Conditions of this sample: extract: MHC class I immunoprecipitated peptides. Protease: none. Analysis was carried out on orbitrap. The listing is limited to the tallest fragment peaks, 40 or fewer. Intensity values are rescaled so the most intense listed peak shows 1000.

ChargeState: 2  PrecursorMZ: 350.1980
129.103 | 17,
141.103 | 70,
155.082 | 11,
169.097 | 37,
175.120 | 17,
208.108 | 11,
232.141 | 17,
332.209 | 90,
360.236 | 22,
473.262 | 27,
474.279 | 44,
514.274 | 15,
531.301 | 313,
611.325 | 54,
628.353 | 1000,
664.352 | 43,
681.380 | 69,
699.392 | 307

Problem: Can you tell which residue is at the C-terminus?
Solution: Arginine [R].

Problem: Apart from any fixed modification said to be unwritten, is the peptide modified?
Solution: No.

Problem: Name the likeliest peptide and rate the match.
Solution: APGGGGKR
How sure: 0.99
Not ruled out: n/a

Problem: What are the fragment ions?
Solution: {"a(2)": 141.103, "internal PG": 155.082, "b(2)": 169.097, "y(1)": 175.120, "b(3)-H2O": 208.108, "y(3)": 360.236, "y(5)": 474.279, "y(6)-NH3": 514.274, "y(6)": 531.301, "y(7)-NH3": 611.325, "y(7)": 628.353, "precursor": 699.392}

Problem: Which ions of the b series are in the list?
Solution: b2.

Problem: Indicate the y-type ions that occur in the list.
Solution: y1, y3, y5, y6 and y7.

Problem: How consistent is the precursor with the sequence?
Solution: Against the calculated m/z of 350.1985, the error is -1.3 ppm.

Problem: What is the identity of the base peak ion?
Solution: m/z 628.353: y(7), the last 7 residues (PGGGGKR), charge 1+.